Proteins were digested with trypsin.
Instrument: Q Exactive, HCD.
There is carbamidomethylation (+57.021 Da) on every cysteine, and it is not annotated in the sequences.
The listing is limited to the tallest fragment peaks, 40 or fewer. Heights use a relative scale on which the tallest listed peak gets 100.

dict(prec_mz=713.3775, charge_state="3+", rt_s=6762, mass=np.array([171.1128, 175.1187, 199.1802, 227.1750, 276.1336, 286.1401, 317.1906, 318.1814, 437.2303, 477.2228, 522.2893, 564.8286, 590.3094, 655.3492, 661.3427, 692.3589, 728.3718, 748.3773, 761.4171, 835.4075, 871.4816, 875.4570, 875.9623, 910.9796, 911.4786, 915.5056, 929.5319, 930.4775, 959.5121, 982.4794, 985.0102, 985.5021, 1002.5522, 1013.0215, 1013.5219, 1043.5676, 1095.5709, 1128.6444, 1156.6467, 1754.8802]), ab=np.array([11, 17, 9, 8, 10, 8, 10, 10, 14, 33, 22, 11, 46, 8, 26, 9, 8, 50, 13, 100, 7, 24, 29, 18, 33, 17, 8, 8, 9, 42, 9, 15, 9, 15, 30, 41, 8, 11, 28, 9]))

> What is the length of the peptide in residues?
20 amino acid residues.

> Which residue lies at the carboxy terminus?
Residue: arginine (R).

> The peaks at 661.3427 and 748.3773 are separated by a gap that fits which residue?
The step is 87.0346; serine (S) has residue mass 87.0320 and matches it.

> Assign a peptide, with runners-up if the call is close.
LGFAGLRAEQLFSSALCAAR
Confidence in the match: 0.99

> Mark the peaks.
b2	171.1128
y1	175.1187
int GFA	276.1336
y3	317.1906
b3	318.1814
y4	477.2228
b10++	522.2893
y5	590.3094
y6	661.3427
y7	748.3773
y8	835.4075
y16++	875.4570
y16++ M+1	875.9623
y17++	910.9796
b17++	911.4786
b9	915.5056
y9	982.4794
y19++	1013.0215
y19++ M+1	1013.5219
b10	1043.5676
y10	1095.5709
b11	1156.6467

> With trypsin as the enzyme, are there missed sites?
n = 1; after R7.